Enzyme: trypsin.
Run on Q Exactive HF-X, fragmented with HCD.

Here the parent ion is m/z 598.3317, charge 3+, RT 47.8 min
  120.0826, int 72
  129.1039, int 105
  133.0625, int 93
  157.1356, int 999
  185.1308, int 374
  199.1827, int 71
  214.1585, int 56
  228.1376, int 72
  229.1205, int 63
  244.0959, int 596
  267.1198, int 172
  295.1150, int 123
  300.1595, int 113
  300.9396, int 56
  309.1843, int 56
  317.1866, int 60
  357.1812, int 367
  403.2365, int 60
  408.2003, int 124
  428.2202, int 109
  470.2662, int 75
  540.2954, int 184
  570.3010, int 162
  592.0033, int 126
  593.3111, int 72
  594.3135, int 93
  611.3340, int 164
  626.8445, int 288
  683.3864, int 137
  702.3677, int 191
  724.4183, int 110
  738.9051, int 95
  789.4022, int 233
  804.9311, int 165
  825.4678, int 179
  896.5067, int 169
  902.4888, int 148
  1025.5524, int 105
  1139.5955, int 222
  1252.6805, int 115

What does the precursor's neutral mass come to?
Applying (m/z − 1.00728) × 3 yields 1791.973 Da.

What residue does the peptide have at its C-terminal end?
K (lysine).

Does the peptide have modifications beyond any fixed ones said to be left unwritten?
None.

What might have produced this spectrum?
ALDQIINEATLAHQQK 0.99

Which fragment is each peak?
y1-H2O at 129.1039; a2 at 157.1356; b2 at 185.1308; int IN at 228.1376; int LD at 229.1205; int DQ at 244.0959; b3 at 300.1595; int LDQ at 357.1812; y3 at 403.2365; b4 at 428.2202; int LDQI at 470.2662; y4 at 540.2954; y10(2+) at 570.3010; y5 at 611.3340; y11(2+) at 626.8445; y12(2+) at 683.3864; y6 at 724.4183; y13-NH3(2+) at 738.9051; y14(2+) at 804.9311; y7 at 825.4678; y8 at 896.5067; y9 at 1025.5524; y10 at 1139.5955; y11 at 1252.6805
Probable second peptide in the scan: M[Oxidation]FLSPEVAMR, 2+, precursor 598.80. Ions: b2 at 295.1150; b3 at 408.2003; y6 at 702.3677; y7 at 789.4022; y8 at 902.4888